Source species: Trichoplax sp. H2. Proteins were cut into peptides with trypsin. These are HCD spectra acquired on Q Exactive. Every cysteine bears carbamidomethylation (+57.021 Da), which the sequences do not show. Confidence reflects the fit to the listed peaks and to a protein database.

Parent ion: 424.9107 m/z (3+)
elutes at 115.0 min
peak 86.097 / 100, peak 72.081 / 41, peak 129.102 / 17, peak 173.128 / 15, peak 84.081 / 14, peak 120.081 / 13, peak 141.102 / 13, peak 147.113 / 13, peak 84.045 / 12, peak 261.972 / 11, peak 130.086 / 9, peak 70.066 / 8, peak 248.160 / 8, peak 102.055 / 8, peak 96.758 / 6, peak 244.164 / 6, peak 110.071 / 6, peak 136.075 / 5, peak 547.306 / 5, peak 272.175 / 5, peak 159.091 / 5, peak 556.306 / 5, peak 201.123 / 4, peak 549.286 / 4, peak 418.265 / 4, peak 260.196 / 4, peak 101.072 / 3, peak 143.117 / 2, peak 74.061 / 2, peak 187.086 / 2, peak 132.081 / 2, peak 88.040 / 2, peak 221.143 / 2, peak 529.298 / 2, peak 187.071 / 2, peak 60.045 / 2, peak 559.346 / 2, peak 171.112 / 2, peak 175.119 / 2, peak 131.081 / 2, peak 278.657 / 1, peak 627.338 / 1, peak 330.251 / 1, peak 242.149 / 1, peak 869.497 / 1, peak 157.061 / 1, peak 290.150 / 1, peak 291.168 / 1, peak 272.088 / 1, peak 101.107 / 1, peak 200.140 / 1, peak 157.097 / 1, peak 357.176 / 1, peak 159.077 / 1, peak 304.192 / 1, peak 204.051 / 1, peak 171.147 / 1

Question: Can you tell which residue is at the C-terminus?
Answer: K, lysine.

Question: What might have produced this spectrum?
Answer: KALQDAVEGLTK - 99%

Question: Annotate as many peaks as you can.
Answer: 72.081 -> imm. V; 74.061 -> y1²⁺; 84.045 -> imm. E-H2O; 84.081 -> imm. K-NH3; 86.097 -> imm. L/I; 88.040 -> imm. D; 101.072 -> imm. Q; 101.107 -> a1; 102.055 -> imm. E; 129.102 -> y1-H2O; 130.086 -> y1-NH3; 143.117 -> AV-CO internal; 147.113 -> y1; 159.077 -> DA-CO internal; 171.112 -> AV internal; 187.071 -> DA internal; 200.140 -> b2; 201.123 -> y4-NH3²⁺; 221.143 -> b4²⁺; 242.149 -> LQ internal; 248.160 -> y2; 278.657 -> b5²⁺; 357.176 -> LQD internal; 418.265 -> y4; 529.298 -> y5-H2O; 547.306 -> y5; 556.306 -> b5; 627.338 -> b6